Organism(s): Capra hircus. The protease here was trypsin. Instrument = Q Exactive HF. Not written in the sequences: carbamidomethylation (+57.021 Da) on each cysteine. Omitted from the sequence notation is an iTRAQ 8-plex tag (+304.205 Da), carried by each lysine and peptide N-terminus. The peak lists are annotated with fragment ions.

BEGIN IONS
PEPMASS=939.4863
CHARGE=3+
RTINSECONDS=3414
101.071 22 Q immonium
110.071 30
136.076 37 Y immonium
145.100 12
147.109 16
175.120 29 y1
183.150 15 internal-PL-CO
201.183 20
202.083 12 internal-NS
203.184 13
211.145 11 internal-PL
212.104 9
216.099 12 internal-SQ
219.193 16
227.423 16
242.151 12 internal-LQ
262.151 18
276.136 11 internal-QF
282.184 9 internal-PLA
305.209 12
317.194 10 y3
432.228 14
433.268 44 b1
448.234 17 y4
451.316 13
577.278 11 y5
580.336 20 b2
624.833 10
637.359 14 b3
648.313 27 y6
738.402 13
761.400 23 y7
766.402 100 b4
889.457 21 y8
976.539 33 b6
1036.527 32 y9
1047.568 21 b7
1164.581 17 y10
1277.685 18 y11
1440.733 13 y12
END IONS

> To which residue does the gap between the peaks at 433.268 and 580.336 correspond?
The gap amounts to 147.068; the matching residue is phenylalanine (F) at residue mass 147.068.

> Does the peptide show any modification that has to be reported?
No reportable modification.

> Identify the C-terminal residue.
R, arginine.

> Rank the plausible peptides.
1. QFGEPLANSQYLQFQLAEMAAR | 90%

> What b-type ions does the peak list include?
b1, b2, b3, b4, b6 and b7.

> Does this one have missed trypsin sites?
None present.